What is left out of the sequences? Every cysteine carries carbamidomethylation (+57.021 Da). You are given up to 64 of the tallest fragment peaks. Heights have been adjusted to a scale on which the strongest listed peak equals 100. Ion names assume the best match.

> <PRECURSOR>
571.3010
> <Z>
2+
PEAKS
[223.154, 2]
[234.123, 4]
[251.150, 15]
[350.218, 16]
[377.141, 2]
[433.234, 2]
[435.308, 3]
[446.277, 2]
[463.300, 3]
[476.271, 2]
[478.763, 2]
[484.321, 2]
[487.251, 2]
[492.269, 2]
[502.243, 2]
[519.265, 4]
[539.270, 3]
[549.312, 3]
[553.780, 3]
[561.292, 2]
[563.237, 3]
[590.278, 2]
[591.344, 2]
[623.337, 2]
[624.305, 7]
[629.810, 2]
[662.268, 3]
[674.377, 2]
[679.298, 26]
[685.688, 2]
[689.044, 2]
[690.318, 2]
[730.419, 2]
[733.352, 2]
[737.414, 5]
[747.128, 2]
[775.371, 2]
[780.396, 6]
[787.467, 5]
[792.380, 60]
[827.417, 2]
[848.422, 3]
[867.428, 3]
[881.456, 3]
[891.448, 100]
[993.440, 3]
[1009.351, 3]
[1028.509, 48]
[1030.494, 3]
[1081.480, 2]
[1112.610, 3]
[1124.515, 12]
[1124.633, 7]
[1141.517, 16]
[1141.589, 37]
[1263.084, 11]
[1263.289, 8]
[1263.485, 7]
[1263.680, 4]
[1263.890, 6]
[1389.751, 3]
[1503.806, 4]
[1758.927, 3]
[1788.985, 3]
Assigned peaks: y7 at 891.448, y6 at 792.380, y8 at 1028.509, p at 1141.589, y5 at 679.298, b3 at 350.218, b2 at 251.150, y4 at 519.265, a4 at 435.308, b4 at 463.300, y5-NH3 at 662.268, b5 at 623.337, a2 at 223.154, y4-NH3 at 502.243
Ranked matches:
* LHVLCTGWR, 99%
Modified residues: only the fixed ones | Calculated monoisotopic mass: 1140.5862 Da | Precursor mass error: +1.1 ppm | Share of listed intensity explained: 63% | Bonds covered: 5 of 8 | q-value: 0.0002 | Protein match: Elongator complex protein 1 (Elp1, Q7TT37) | Location: 359-367 | Species: Mus musculus | Neutral mass: 1140.587 Da | Stretches of unproven order: T6-R9

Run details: Taxonomy: Mus musculus. Digestion protease: trypsin. The experiment used timsTOF Pro as its mass spectrometer. These are deconvoluted peaks, so an ion of higher charge, the precursor included, can appear at its 1+ m/z.